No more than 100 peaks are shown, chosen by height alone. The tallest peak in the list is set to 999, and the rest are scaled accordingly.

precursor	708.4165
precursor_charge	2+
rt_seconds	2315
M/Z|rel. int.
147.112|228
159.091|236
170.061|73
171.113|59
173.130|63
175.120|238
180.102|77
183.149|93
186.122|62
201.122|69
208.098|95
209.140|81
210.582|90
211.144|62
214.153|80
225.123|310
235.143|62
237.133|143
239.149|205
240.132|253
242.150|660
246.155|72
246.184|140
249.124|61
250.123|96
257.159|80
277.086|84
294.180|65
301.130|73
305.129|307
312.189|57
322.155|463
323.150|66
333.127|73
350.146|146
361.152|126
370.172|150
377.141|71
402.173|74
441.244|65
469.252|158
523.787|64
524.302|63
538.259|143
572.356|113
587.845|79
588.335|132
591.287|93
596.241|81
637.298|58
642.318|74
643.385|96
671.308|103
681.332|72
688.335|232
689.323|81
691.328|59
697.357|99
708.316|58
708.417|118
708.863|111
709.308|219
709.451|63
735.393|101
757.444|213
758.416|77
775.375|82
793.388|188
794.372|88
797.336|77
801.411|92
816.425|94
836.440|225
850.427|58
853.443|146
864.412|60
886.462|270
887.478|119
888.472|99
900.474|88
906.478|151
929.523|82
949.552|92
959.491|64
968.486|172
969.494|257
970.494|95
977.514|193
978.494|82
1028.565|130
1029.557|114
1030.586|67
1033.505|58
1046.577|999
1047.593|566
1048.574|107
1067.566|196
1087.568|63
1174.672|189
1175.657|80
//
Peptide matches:
1. LQKPLTFNDLVK: 0.99
Modified residues: none | Formula: C66H110N16O18 | Mass error: +0.0 ppm | Explained intensity: 27% | Bonds covered: 8 of 11 | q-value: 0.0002 | Protein: Transmembrane protease serine 2 (TMPRSS2, O15393) | Taxon: Homo sapiens | Measured neutral mass: 1414.818 Da
Fragment ions:
- y1, 147.112
- a2, 214.153
- b2-17, 225.123
- b2, 242.150
- y2, 246.184
- internal PLT-18, 294.180
- internal PLT, 312.189
- y9^2, 523.787
- y10^2, 587.845
- y5, 588.335
- precursor^2, 708.417
- y6, 735.393
- y7, 836.440
- y8, 949.552
- y9-18, 1028.565
- y9, 1046.577
- y10, 1174.672

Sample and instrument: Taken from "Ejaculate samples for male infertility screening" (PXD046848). Organism(s): Homo sapiens. The sample: material: seminal plasma; clinical group: healthy normozoospermic fertile. The protein sample was treated with trypsin for digestion. MS/MS acquired on Q Exactive HF.